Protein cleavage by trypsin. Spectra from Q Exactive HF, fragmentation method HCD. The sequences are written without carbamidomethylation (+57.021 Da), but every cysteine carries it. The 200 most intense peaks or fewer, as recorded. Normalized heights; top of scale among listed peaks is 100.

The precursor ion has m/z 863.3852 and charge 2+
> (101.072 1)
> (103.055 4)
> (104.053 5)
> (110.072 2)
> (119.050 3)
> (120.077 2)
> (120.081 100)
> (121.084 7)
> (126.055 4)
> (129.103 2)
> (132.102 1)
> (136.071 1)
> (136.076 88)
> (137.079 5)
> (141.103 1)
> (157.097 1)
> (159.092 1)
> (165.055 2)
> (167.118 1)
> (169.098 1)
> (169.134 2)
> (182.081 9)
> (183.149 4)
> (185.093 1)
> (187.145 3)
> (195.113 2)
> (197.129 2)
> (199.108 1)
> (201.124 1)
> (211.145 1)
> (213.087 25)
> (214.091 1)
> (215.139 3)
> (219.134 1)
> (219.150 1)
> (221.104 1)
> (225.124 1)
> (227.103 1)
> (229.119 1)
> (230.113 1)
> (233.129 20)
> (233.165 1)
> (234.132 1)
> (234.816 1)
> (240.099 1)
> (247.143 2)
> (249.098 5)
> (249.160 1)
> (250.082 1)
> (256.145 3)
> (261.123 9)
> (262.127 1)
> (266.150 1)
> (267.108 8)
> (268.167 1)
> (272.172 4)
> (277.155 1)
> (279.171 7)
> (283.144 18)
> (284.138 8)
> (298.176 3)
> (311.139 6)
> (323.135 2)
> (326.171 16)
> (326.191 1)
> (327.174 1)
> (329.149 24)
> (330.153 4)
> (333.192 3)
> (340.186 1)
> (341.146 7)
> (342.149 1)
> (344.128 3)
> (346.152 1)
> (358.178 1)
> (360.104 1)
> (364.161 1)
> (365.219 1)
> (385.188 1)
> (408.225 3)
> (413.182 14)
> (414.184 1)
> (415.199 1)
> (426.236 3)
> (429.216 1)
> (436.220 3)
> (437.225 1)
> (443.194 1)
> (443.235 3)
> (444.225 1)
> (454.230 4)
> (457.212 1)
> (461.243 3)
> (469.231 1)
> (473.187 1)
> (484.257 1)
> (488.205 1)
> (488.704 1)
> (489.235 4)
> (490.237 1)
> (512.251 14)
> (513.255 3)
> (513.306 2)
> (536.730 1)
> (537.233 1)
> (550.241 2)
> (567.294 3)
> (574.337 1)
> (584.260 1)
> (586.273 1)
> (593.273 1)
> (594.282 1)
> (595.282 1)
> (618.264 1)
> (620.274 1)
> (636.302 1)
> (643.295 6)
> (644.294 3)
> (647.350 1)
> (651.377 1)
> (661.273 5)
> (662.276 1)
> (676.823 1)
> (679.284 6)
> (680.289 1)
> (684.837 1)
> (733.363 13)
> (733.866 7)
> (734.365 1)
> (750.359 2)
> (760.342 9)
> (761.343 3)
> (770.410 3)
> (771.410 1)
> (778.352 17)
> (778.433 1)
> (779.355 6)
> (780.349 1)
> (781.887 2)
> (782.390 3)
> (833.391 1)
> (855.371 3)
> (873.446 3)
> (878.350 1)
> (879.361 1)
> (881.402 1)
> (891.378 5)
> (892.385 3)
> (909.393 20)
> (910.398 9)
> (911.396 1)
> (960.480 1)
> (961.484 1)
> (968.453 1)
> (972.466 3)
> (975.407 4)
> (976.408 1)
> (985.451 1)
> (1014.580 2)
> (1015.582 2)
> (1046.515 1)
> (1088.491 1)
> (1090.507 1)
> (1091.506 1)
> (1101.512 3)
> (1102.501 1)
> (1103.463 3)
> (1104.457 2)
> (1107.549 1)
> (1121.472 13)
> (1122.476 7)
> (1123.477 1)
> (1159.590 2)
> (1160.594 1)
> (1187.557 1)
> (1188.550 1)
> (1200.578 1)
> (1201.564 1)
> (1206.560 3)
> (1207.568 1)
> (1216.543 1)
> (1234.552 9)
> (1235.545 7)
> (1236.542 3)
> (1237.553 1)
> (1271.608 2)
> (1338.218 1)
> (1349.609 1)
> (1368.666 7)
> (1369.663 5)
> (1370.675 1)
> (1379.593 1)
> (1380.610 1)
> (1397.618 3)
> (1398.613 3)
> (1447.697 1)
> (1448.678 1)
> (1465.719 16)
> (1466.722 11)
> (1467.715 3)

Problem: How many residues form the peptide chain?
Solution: Peptide length = 13 residues.

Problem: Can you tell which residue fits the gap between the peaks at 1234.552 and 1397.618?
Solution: The distance between the peaks is 163.066, which fits the residue mass of tyrosine (Y), 163.063.

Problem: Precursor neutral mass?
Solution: 1724.756 Da, found by subtracting 1.00728 from the m/z and multiplying the difference by 2.

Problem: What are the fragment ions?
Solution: y1 +Y 182.081; y2 +F 329.149; b2 +EH 267.108; b3 +P 364.161; b4 +W 550.241; b5 +E 679.284; b6 +V 778.352; b7 +M 909.393; b9 +PD 1121.472; b10 +L 1234.552; b11 +Y 1397.618; y2-H2O 311.139; b2-H2O 249.098; b3-H2O 346.152; b5-H2O 661.273; b6-H2O 760.342; b7-H2O 891.378; b9-H2O 1103.463; b10-H2O 1216.543; a6 750.359; a7 881.402; a10 1206.560; int(PD-CO) 185.093; int(EV-CO) 201.124; int(PD) 213.087; int(EV) 229.119; int(LY-CO) 249.160; int(PW-CO) 256.145; int(LY) 277.155; int(PW) 284.138; int(PDL) 326.171; int(MPD) 344.128; int(PWE) 413.182; int(WEV) 415.199; int(VMPD) 443.194; int(EVMP) 457.212; int(PDLY) 489.235; int(PWEV) 512.251; int(PDLYF) 636.302; int(PWEVM) 643.295; imm(M) 104.053; imm(H) 110.072; imm(F) 120.081; imm(Y) 136.076; imm(W) 159.092; imm(F) M+1 121.084; imm(Y) M+1 137.079; int(PD) M+1 214.091; int(PDL) M+1 327.174; y2 M+1 330.153; int(PWE) M+1 414.184; int(PDLY) M+1 490.237; int(PWEV) M+1 513.255; int(PWEVM) M+1 644.294; b5-H2O M+1 662.276; b5 M+1 680.289; b6-H2O M+1 761.343; b6 M+1 779.355; b7-H2O M+1 892.385; b7 M+1 910.398; b7 M+2 911.396; b9-H2O M+1 1104.457; b9 M+1 1122.476; b9 M+2 1123.477; a10 M+1 1207.568; b10 M+1 1235.545; b10 M+2 1236.542; b10 M+3 1237.553; b11 M+1 1398.613

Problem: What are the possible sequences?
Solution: EHPWEVMPDLYFY
Chance of being right: 0.99
Lower-ranked matches: none found

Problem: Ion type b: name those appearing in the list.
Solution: b2, b3, b4, b5, b6, b7, b9, b10 and b11.

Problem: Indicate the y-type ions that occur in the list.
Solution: y1 and y2.

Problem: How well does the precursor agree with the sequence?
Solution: We calculate m/z 863.3845, so the error is +0.8 ppm.

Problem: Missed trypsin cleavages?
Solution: Zero.